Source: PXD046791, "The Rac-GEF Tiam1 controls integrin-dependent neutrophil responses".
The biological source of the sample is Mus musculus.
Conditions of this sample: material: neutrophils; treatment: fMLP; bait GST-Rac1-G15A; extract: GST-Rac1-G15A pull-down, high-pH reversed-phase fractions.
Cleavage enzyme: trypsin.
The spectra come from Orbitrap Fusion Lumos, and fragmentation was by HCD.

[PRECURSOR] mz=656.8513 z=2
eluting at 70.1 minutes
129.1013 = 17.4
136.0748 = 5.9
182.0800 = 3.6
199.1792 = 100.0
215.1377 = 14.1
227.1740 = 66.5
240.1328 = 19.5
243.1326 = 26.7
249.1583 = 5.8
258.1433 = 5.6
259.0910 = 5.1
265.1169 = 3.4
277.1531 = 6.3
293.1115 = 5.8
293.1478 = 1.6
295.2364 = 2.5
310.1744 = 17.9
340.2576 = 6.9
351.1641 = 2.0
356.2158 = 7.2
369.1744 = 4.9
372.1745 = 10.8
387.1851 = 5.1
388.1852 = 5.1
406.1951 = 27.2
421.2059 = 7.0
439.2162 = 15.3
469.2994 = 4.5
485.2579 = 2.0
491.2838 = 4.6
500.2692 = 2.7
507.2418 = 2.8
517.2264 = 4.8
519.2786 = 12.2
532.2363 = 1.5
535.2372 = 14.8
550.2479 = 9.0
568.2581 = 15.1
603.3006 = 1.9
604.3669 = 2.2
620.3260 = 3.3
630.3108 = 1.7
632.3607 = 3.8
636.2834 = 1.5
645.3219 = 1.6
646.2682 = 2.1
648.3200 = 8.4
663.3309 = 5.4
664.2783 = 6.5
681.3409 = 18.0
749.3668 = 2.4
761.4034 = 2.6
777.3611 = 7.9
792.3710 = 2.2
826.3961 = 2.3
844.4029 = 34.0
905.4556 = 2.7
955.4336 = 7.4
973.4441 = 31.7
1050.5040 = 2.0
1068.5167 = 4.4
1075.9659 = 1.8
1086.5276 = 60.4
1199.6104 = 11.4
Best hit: LLLEYLEEKY - 0.99
Bond coverage: 9 of 9
Organism: Schistosoma japonicum
Neutral mass: 1311.688 Da
Specificity: one end was not made by the enzyme
Ion assignments:
182.0800	y1
310.1744	y2
439.2162	y3
568.2581	y4
681.3409	y5
844.4029	y6
973.4441	y7
1086.5276	y8
1199.6104	y9
227.1740	b2
340.2576	b3
469.2994	b4
632.3607	b5
293.1478	y2-NH3
421.2059	y3-H2O
550.2479	y4-H2O
663.3309	y5-H2O
826.3961	y6-H2O
955.4336	y7-H2O
1068.5167	y8-H2O
199.1792	a2
604.3669	a5
215.1377	int LE-CO
240.1328	int EK-H2O
243.1326	int LE
249.1583	int YL-CO
258.1433	int EK
259.0910	int EE
265.1169	int EY-CO
277.1531	int YL
293.1115	int EY
356.2158	int LLE
369.1744	int EEK-H2O
372.1745	int LEE
387.1851	int EEK
388.1852	int LEY-H2O
406.1951	int LEY
500.2692	int LEEK
519.2786	int LLEY
535.2372	int EYLE
136.0748	imm Y